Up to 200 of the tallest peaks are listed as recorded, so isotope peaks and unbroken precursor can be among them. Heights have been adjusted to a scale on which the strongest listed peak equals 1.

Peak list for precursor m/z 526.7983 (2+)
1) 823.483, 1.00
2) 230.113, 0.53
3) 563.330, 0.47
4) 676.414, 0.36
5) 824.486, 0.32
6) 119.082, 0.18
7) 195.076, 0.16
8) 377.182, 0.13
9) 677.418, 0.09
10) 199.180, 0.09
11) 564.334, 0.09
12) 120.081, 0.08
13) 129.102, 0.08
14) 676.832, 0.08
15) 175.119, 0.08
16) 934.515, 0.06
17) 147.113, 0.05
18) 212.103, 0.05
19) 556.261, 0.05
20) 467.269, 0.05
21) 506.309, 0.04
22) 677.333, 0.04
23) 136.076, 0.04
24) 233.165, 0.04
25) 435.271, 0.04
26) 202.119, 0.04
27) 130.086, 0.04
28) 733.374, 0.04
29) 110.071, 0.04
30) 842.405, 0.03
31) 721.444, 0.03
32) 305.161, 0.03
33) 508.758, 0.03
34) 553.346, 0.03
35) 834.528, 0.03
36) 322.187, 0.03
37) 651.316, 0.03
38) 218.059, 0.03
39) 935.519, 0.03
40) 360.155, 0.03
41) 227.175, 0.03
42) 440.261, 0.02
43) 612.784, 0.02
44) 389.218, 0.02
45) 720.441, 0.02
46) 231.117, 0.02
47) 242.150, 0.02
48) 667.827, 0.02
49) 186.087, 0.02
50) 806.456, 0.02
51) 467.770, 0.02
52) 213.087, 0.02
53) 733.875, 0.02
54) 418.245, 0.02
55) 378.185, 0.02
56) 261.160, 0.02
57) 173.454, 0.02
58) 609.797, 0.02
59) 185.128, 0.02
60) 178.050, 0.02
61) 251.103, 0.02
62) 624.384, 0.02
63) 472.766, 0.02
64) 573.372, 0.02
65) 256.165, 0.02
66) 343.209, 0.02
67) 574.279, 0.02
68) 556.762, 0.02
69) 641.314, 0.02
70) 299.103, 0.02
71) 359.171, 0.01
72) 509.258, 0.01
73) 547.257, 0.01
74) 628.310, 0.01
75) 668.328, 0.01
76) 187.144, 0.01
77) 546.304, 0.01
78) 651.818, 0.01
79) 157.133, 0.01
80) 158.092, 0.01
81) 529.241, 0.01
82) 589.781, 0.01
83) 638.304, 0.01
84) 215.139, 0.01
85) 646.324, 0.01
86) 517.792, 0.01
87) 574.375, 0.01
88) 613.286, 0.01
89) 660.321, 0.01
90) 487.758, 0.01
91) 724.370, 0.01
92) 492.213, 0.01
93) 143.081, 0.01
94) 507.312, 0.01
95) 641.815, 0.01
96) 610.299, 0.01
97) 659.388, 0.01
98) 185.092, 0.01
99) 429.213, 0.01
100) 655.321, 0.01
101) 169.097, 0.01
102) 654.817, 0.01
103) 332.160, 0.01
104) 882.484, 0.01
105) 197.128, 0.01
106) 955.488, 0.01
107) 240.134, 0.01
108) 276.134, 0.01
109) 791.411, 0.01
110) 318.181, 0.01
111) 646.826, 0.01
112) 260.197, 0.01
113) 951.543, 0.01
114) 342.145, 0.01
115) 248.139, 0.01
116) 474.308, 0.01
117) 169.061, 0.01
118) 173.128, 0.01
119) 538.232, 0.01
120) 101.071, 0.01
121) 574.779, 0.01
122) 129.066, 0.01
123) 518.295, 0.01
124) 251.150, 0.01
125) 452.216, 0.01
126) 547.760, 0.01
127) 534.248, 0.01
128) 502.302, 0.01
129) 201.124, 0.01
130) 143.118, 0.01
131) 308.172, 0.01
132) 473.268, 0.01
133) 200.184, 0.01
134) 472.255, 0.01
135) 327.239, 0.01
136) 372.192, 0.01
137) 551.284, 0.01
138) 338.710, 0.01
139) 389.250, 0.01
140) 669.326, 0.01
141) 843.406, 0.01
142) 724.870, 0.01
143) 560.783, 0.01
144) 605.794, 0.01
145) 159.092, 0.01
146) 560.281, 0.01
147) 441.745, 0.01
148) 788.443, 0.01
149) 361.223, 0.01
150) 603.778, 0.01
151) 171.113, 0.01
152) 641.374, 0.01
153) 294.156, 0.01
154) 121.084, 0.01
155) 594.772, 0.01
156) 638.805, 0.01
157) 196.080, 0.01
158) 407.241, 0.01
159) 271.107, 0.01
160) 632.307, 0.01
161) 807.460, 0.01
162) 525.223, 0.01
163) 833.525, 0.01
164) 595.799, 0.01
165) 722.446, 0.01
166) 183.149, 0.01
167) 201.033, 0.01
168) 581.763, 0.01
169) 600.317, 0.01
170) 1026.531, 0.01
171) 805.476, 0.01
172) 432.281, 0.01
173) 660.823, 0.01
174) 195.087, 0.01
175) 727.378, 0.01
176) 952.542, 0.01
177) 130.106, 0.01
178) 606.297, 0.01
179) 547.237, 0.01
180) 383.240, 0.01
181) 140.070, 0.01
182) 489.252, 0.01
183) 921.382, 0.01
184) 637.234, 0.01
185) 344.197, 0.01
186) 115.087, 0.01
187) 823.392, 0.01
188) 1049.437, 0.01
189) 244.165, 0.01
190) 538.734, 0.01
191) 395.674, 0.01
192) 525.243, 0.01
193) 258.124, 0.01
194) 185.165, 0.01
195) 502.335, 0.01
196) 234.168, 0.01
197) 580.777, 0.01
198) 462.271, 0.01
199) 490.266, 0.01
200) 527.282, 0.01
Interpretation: TQFLGALFR
Probability: 99%
Other possibilities: none in contention
Elemental formula: C50H77N13O12 | Share of listed intensity explained: 63% | Cleavages seen: 8 of 8
What each peak is:
175.119 y1
322.187 y2
435.271 y3
506.309 y4
563.330 y5
676.414 y6
338.710 y6^2
823.483 y7
951.543 y8
230.113 b2
377.182 b3
490.266 b4
158.092 y1-NH3
305.161 y2-NH3
418.245 y3-NH3
546.304 y5-NH3
659.388 y6-NH3
806.456 y7-NH3
934.515 y8-NH3
212.103 b2-H2O
213.087 b2-NH3
359.171 b3-H2O
360.155 b3-NH3
472.255 b4-H2O
600.317 b6-H2O
202.119 a2
462.271 a4
517.792 parent-H2O^2
129.066 internal GA
143.118 internal LG-CO
157.133 internal AL-CO
171.113 internal LG
185.128 internal AL
233.165 internal FL-CO
242.150 internal LGA
248.139 internal QF-CO
261.160 internal FL
276.134 internal QF
318.181 internal FLG
389.218 internal QFL
101.071 Imm-Q
120.081 Imm-F
121.084 Imm-F 13C
231.117 b2 13C
234.168 internal FL-CO 13C
378.185 b3 13C
507.312 y4 13C
518.295 parent-H2O^2 13C
564.334 y5 13C
677.418 y6 13C
807.460 y7-NH3 13C
824.486 y7 13C
935.519 y8-NH3 13C
952.542 y8 13C
Apparently also in the isolation window: DYLHVVDLALGHVK, charge 3, m/z 526.96; its peaks: y1 147.113, y3 383.240, y4 440.261, b4 529.241, y5 553.346, y6 624.384, b5 628.310, b6 727.378, b7 842.405, b8 955.488, b9 1026.531

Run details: Species in the dataset: Sulfurospirillum multivorans and Sulfurospirillum cavolei NBRC 109482. Sample conditions: material: cells; extract: crude extract, short SDS gel cleanup. The enzyme used for digestion was trypsin. Spectra were acquired by HCD fragmentation; the instrument was Orbitrap Fusion.